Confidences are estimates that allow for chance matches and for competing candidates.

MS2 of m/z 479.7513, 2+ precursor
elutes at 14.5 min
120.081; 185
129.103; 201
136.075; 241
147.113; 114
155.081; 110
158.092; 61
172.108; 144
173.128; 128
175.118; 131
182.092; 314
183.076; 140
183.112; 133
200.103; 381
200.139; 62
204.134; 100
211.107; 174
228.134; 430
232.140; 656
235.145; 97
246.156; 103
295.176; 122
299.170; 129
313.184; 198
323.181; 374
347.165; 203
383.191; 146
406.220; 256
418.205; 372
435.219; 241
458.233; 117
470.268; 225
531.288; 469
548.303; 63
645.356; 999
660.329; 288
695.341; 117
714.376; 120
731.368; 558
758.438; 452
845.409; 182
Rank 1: LNAELAN[Deamidated]GR
Assignment confidence: tentative, 50%
Runners-up: LNAEIAN[Deamidated]GR - tentative, 50%
I/L variants: identical fragment masses.
Matched peaks, taking the likeliest candidate: 158.092 = y1-NH3 | 175.118 = y1 | 200.139 = a2 | 211.107 = b2-NH3 | 228.134 = b2 | 232.140 = y2 | 299.170 = b3 | 347.165 = y3 | 418.205 = y4 | 531.288 = y5 | 660.329 = y6 | 731.368 = y7 | 845.409 = y8

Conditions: Cleavage enzyme: trypsin. These are HCD spectra.